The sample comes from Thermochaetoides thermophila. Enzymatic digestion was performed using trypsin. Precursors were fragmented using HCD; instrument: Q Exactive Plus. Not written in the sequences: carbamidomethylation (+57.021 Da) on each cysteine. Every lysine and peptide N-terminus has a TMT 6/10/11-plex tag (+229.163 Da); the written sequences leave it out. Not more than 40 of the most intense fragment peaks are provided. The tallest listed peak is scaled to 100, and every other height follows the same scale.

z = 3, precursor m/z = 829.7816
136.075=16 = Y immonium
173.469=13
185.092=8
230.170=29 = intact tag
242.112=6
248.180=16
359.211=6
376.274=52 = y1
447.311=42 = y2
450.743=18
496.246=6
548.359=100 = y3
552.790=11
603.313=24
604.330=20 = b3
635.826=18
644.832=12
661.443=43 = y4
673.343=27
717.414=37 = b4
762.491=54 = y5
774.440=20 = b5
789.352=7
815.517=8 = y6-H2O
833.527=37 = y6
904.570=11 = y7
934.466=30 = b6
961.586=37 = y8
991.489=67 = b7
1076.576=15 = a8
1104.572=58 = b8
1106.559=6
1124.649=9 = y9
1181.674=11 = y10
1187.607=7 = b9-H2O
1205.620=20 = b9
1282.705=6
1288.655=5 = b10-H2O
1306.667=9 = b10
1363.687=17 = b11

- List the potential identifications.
  TCLLGCGITTGYGAATITAK 99%

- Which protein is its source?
  S-(hydroxymethyl)glutathione dehydrogenase (CTHT_0052630, G0SDQ6, Chaetomium thermophilum), residues 174 to 193.

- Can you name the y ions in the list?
  y1, y2, y3, y4, y5, y6, y7, y8, y9 and y10.